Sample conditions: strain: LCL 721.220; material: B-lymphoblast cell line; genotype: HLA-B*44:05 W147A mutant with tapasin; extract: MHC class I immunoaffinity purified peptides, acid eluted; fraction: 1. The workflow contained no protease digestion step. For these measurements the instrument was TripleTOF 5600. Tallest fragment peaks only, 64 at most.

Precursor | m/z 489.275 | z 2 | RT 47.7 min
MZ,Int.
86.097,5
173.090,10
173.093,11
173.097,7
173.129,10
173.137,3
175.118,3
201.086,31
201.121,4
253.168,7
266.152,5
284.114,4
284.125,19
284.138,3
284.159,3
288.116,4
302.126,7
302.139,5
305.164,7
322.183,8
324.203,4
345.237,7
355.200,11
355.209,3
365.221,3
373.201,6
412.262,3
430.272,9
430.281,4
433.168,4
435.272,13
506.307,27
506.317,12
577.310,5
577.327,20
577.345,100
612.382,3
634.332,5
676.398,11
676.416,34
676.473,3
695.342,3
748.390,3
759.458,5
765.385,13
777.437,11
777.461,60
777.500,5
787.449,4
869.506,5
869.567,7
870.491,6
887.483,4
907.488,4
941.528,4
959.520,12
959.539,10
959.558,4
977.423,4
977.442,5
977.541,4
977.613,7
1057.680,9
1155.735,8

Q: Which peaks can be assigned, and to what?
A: 322.183 y2 +RF; 435.272 y3 +L; 506.307 y4 +A; 577.345 y5 +A; 676.416 y6 +V; 777.461 y7 +T; 201.086 b2 +AE; 302.139 b3 +T; 305.164 y2-NH3; 759.458 y7-H2O; 284.125 b3-H2O; 173.093 a2; 977.541 p; 173.129 int TV-CO; 201.121 int TV; 86.097 imm L/I

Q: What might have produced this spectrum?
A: AETVAALRF (prob. 0.99)

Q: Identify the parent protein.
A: Zinc finger protein 692 (ZNF692, Q9BU19), residues 440 to 448.

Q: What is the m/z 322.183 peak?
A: m/z 322.183 is due to y2, that is, the last 2 residues (RF), charge 1+.